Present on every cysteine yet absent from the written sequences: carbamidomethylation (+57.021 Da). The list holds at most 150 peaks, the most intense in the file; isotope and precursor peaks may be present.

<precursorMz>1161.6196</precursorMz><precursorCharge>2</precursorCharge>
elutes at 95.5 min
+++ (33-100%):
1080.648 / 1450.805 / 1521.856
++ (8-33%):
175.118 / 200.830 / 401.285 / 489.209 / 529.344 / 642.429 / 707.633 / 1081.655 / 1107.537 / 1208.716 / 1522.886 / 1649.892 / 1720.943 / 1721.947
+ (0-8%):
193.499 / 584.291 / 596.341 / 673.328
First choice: ASQAMLAQANQQPQNVLQLLR [confident]
Mods: none; Molecular formula: C98H168N32O31S; Calculated monoisotopic mass: 2321.2274 Da; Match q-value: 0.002; Precursor neutral mass: 2321.225 Da; Peptide ends: one end was not made by the enzyme; Residues the ladder does not order: A1-M5, N10-Q11, P13-V16
Ion assignments: 175.118 -> y1 | 401.285 -> y3 | 489.209 -> b5 | 529.344 -> y4 | 584.291 -> b6-H2O | 596.341 -> y10-NH3++ | 642.429 -> y5 | 673.328 -> b7 | 1080.648 -> y9 | 1081.655 -> y9 isotope | 1208.716 -> y10 | 1450.805 -> y12 | 1521.856 -> y13 | 1649.892 -> y14 | 1720.943 -> y15 | 1721.947 -> y15 isotope

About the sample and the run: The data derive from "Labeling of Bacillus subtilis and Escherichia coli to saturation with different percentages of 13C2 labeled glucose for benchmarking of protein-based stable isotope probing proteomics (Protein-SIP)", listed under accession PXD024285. The study's record names Escherichia coli and Bacillus subtilis subsp. subtilis 6051-HGW. Sample conditions: strain: ATCC 6051; material: cells; medium: Bacillus minimal medium with glucose; treatment: glucose-2-13C labeling; dose: 0% 13C2 glucose (natural abundance). Proteins were cut into peptides with trypsin. How were the spectra acquired? On Q Exactive Plus, using HCD.